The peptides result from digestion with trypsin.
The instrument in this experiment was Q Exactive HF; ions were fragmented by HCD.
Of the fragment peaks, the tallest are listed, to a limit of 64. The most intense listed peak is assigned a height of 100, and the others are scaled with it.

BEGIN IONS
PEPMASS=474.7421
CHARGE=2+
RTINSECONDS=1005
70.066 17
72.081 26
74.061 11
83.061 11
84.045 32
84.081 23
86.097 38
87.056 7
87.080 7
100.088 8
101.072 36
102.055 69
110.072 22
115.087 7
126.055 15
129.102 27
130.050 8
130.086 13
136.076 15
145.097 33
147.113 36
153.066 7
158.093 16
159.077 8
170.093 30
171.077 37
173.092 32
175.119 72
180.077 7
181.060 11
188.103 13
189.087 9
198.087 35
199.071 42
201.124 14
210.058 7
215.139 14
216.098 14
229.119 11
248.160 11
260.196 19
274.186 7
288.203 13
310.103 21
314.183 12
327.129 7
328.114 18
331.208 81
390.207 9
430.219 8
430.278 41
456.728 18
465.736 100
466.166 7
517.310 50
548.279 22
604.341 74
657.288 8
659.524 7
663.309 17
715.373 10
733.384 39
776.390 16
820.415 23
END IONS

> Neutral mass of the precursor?
The value is 947.470 Da, the product of (m/z − 1.00728) and 2.

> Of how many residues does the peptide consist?
Peptide length = 9 residues.

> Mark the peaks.
175.119 (y1 +R) | 274.186 (y2 +V) | 331.208 (y3 +G) | 430.278 (y4 +V) | 517.310 (y5 +S) | 604.341 (y6 +S) | 733.384 (y7 +E) | 820.415 (y8 +S) | 216.098 (b2 +QS) | 158.093 (y1-NH3) | 314.183 (y3-NH3) | 715.373 (y7-H2O) | 198.087 (b2-H2O) | 199.071 (b2-NH3) | 327.129 (b3-H2O) | 328.114 (b3-NH3) | 657.288 (b7-H2O) | 101.072 (a1) | 188.103 (a2) | 465.736 (precursor-H2O++) | 72.081 (imm(V)) | 84.045 (imm(E-H2O)) | 102.055 (imm(E))

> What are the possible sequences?
QSESSVGVR
Est. probability: 99%
Runners-up: none

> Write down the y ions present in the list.
y1, y2, y3, y4, y5, y6, y7 and y8.

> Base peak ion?
The peak at m/z 465.736 comes from precursor-H2O++, that is, the whole peptide after loss of water.